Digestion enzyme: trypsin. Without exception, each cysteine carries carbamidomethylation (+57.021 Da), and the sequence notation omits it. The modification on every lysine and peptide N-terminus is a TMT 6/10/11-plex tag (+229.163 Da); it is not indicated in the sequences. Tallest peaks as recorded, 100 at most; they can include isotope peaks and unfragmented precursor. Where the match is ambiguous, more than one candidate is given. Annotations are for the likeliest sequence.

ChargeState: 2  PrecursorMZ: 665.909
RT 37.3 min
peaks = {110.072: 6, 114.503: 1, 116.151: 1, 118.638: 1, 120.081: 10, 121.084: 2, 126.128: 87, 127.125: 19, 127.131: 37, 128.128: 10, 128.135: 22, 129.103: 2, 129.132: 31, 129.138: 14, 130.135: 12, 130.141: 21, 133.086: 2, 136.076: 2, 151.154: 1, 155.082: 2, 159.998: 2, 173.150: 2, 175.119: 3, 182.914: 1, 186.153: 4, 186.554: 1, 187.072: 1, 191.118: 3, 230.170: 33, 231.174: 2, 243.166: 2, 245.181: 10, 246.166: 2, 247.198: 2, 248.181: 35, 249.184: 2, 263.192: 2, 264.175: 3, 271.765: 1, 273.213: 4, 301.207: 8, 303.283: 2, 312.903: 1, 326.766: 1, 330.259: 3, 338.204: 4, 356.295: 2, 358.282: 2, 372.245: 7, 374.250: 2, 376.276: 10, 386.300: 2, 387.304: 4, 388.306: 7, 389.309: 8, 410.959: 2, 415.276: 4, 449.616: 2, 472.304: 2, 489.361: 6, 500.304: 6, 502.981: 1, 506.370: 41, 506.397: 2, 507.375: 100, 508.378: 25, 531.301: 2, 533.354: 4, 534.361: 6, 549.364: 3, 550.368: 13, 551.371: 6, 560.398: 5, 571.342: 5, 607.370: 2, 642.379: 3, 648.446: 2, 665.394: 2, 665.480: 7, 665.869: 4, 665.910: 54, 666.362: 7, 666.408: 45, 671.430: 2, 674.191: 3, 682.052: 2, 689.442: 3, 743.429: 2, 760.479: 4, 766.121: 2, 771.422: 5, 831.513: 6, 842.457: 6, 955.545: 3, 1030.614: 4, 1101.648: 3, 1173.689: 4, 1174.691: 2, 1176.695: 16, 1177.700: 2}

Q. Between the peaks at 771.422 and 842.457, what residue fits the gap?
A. A gap of 71.035 fits alanine (A), residue mass 71.037.

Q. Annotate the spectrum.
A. 376.28 [y1]; 489.36 [y2]; 560.40 [y3]; 689.44 [y4]; 760.48 [y5]; 831.51 [y6]; 1030.61 [y8]; 301.21 [b1]; 372.25 [b2]; 500.30 [b3]; 571.34 [b4]; 642.38 [b5]; 771.42 [b6]; 842.46 [b7]; 955.55 [b8]; 671.43 [y4-H2O]; 273.21 [a1]; 472.30 [a3]; 743.43 [a6]; 665.91 [parent^2+]; 230.17 [tag ion]; 126.13 [tag reporter]; 127.13 [tag reporter]; 127.13 [tag reporter]; 128.13 [tag reporter]; 128.14 [tag reporter]; 129.13 [tag reporter]; 129.14 [tag reporter]; 130.14 [tag reporter]; 130.14 [tag reporter]; 231.17 [tag ion isotope]; 666.41 [parent^2+ isotope]

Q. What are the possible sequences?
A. AAQAAEALK (prob. 99%)

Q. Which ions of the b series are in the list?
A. b1, b2, b3, b4, b5, b6, b7 and b8.

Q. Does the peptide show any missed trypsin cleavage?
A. It has none.

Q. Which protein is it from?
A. Acetyl-coenzyme A carboxylase carboxyl transferase subunit alpha (accA, Q54766), residues 247 to 255.